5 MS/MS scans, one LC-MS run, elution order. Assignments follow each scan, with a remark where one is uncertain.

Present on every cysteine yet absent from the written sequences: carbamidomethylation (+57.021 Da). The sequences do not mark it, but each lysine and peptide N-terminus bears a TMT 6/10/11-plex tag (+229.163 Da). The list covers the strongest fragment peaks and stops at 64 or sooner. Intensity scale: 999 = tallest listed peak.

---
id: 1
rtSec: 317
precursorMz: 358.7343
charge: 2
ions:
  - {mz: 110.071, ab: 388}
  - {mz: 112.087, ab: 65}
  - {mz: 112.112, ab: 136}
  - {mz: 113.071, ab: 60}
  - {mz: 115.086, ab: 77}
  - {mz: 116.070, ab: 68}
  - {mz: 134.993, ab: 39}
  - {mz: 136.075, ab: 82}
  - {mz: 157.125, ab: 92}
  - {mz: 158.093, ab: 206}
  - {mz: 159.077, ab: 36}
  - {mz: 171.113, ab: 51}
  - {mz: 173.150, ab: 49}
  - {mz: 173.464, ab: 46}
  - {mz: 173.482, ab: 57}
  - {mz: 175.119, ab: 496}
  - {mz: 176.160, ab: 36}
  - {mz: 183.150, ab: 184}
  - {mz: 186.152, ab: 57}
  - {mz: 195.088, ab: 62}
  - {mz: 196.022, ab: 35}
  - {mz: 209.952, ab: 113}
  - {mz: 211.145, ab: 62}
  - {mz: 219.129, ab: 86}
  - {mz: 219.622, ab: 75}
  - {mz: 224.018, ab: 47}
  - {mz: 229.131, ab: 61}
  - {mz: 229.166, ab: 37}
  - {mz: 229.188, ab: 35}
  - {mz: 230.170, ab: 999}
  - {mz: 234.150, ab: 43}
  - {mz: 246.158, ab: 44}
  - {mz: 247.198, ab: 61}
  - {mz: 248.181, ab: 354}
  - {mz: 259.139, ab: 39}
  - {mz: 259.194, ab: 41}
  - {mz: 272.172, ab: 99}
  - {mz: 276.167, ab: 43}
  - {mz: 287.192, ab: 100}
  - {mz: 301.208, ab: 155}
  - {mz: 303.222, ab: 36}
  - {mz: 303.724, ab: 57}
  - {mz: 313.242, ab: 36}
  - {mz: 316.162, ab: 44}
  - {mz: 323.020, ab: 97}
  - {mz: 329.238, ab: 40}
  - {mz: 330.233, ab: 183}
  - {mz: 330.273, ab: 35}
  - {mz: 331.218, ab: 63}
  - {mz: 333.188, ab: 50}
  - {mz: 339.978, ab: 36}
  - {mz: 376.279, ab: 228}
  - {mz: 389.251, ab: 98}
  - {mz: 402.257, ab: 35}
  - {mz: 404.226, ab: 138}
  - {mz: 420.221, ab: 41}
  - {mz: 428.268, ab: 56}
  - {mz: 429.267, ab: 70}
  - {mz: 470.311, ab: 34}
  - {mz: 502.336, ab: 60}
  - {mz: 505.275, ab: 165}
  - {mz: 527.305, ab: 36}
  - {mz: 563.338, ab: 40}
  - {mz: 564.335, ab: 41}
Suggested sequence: unidentified

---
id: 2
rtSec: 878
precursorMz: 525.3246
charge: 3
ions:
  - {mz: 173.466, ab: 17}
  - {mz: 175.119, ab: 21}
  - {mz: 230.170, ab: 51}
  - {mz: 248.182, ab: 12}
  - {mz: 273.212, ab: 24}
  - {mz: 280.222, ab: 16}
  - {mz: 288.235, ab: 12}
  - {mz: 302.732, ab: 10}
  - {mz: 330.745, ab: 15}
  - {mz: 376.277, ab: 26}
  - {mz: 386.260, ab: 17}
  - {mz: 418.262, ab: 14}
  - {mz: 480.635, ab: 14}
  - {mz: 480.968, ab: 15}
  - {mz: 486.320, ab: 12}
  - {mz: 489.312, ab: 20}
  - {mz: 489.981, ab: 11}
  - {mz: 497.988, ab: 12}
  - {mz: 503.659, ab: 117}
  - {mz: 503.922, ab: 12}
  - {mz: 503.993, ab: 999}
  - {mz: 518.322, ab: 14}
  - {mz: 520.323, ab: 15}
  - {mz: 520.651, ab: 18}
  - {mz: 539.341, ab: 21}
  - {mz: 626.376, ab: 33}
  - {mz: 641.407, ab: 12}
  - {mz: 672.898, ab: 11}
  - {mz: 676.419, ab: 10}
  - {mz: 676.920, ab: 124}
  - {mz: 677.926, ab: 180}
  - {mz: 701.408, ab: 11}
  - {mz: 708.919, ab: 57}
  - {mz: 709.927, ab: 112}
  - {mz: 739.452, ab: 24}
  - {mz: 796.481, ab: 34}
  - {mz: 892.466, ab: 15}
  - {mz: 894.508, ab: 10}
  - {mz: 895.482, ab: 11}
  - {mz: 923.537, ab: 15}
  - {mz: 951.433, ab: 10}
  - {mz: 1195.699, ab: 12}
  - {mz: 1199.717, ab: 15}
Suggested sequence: KTM[Oxidation]LSYK (70%)
Peak identities: 230.17 whole tag, 376.28 y1, 418.26 b3^2, 503.99 precursor-CH4SO^3, 518.32 b5^2, 539.34 y2, 626.38 y3, 739.45 y4

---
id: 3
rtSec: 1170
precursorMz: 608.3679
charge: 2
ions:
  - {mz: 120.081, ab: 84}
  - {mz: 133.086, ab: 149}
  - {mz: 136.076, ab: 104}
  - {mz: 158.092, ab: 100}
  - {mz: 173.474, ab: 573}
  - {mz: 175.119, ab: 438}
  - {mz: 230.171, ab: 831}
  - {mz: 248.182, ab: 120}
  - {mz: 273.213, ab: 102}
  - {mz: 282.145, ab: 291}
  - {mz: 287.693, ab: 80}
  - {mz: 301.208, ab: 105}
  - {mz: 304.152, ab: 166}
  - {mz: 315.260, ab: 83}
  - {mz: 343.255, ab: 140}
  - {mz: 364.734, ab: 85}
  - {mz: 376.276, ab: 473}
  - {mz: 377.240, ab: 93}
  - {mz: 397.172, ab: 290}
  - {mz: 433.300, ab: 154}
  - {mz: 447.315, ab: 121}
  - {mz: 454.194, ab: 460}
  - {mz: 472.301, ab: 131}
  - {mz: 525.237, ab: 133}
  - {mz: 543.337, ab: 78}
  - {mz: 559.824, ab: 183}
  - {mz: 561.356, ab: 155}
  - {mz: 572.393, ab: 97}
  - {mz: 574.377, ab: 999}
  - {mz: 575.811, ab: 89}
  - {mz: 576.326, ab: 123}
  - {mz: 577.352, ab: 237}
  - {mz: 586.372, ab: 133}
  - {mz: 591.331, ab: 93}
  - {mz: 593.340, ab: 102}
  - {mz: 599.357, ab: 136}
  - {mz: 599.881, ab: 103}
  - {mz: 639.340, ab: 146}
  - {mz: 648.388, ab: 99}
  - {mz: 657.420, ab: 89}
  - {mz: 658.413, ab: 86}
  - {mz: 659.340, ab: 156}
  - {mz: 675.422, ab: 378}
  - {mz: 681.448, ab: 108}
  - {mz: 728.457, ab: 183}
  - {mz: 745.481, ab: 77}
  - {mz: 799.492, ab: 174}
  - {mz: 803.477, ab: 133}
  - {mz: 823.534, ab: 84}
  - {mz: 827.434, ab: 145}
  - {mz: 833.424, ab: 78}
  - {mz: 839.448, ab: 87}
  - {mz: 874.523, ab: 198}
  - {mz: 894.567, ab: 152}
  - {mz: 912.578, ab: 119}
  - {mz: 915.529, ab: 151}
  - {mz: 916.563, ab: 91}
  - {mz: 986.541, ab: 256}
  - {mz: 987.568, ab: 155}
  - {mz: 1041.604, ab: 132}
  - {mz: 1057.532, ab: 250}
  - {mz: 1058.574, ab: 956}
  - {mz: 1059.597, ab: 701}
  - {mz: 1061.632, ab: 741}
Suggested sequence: AALTAAALER (85%)
Intensity explained: 21%
Backbone bonds with an ion: 7 of 9
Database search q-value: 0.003
Order not fixed by the main ion series: A2-T4
Peak identities: 158.09 y1-NH3, 175.12 y1, 230.17 whole tag, 273.21 a1, 301.21 b1, 586.37 b4, 599.36 precursor-H2O^2, 657.42 b5, 728.46 b6, 799.49 b7, 894.57 b8-H2O, 912.58 b8, 915.53 y9, 1041.60 b9

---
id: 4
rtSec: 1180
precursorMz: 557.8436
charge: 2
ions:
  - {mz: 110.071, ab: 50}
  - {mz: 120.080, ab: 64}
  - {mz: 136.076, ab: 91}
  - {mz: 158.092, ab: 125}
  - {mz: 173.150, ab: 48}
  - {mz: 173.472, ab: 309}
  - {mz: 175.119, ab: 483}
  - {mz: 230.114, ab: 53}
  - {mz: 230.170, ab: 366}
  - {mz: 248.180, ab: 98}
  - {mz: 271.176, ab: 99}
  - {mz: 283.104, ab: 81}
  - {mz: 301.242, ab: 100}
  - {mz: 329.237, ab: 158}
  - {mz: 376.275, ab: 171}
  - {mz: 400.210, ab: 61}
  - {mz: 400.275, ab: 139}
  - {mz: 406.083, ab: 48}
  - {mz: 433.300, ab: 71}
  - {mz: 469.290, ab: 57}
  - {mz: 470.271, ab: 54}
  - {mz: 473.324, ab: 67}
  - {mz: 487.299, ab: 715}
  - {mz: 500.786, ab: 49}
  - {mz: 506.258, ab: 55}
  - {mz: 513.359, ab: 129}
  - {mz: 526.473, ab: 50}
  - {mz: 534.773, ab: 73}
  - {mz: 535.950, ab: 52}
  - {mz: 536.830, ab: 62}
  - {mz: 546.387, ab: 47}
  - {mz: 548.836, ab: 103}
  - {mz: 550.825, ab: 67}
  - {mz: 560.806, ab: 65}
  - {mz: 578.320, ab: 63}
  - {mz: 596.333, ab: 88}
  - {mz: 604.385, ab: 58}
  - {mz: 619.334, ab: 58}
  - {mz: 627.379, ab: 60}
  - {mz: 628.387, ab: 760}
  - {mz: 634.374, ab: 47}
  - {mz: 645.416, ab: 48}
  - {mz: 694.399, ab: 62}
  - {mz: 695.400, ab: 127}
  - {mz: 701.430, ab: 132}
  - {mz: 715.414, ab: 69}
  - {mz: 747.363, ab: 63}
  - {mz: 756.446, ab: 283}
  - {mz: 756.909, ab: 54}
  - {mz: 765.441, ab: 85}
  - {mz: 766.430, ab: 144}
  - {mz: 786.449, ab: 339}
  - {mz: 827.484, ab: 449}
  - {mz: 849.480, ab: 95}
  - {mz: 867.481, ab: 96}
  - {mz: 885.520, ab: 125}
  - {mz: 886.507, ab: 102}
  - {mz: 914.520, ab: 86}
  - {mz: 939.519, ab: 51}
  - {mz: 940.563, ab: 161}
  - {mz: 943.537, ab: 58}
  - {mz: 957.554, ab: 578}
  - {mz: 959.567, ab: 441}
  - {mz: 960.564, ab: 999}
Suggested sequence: VALDQALR (90%)
Intensity explained: 46%
Backbone bonds with an ion: 7 of 7
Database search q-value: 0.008
Order not fixed by the main ion series: none
Peak identities: 158.09 y1-NH3, 175.12 y1, 230.17 whole tag, 271.18 y2-NH3, 301.24 a1, 329.24 b1, 400.28 b2, 469.29 y4-H2O, 470.27 y4-NH3, 487.30 y4, 513.36 b3, 548.84 precursor-H2O^2, 628.39 b4, 715.41 y6, 756.45 b5, 786.45 y7, 827.48 b6, 940.56 b7

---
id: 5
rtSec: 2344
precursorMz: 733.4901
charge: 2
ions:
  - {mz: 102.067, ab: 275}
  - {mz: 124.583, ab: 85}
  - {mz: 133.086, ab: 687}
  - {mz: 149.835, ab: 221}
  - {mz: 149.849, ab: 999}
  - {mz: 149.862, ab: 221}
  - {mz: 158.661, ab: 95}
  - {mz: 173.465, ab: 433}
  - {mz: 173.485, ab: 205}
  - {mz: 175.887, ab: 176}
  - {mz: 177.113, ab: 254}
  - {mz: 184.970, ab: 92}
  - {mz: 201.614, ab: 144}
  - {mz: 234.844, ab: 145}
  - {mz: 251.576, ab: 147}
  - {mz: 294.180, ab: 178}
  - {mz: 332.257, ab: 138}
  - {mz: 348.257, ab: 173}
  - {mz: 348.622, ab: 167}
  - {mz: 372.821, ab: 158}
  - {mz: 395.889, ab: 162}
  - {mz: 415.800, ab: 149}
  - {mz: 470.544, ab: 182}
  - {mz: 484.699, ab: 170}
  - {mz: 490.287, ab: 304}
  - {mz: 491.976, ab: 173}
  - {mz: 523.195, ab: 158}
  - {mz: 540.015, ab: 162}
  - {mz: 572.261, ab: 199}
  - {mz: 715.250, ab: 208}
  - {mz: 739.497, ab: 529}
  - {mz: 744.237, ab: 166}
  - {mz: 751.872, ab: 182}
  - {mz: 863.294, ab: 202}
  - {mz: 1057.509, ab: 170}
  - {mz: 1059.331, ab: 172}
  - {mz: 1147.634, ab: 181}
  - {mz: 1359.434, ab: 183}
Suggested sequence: no confident match

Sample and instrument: Sample source (organism): Chlamydomonas reinhardtii. Recorded for this sample: material: extracellular vesicles from culture medium. Protease: trypsin. The instrument was Orbitrap Fusion, and the fragmentation method was HCD.